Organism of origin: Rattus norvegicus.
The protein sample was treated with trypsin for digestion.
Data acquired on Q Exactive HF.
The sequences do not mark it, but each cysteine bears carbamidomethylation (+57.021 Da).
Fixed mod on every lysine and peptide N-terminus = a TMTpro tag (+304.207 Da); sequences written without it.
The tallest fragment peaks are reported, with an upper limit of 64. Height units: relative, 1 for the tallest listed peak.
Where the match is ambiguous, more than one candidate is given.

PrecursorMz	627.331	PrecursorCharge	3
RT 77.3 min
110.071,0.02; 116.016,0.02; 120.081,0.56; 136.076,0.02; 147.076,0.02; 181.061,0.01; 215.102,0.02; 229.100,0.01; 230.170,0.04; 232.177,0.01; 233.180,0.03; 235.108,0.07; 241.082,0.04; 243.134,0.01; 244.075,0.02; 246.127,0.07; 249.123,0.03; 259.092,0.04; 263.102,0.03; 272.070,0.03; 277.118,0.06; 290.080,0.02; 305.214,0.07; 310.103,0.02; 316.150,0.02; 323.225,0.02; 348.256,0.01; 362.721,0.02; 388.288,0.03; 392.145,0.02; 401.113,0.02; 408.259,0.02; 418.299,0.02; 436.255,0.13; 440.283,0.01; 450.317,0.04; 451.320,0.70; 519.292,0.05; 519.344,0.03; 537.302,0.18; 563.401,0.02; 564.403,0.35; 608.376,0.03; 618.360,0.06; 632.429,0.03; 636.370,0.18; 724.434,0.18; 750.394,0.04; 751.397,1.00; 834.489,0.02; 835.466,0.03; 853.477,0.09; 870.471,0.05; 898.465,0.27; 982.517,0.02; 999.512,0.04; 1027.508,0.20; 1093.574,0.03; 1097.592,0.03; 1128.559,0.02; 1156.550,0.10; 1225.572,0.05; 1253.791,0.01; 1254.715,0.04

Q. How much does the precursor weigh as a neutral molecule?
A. A neutral mass of 1878.971 Da follows from (m/z − 1.00728) × 3.

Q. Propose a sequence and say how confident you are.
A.
- MTVDFEECLK | 0.99

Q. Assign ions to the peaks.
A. immonium F at 120.081; internal VD at 215.102; internal DF-28 at 235.108; internal EE-18 at 241.082; internal FE-28 at 249.123; internal EE at 259.092; internal DF at 263.102; internal EC-18 at 272.070; internal FE at 277.118; internal EC at 290.080; cleaved tag at 305.214; internal TVD at 316.150; y3(2+) at 362.721; internal DFE at 392.145; a1 at 408.259; b1 at 436.255; y1 at 451.320; b2-18 at 519.292; b2 at 537.302; y2 at 564.403; a3 at 608.376; b3-18 at 618.360; b3 at 636.370; y3 at 724.434; b4 at 751.397; y4-18 at 835.466; y4 at 853.477; a5 at 870.471; b5 at 898.465; y5 at 982.517; a6 at 999.512; b6 at 1027.508; a7 at 1128.559; b7 at 1156.550

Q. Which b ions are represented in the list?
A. b1, b2, b3, b4, b5, b6 and b7.

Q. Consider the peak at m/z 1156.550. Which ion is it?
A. The peak at m/z 1156.550 is the ion b7, which here means the first 7 residues (MTVDFEE), charge 1+.

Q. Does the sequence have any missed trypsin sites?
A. Count: 0.

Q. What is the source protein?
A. Arf-GAP with coiled-coil, ANK repeat and PH domain-containing protein 2 (Acap2, Q5FVC7), residues 3 to 12.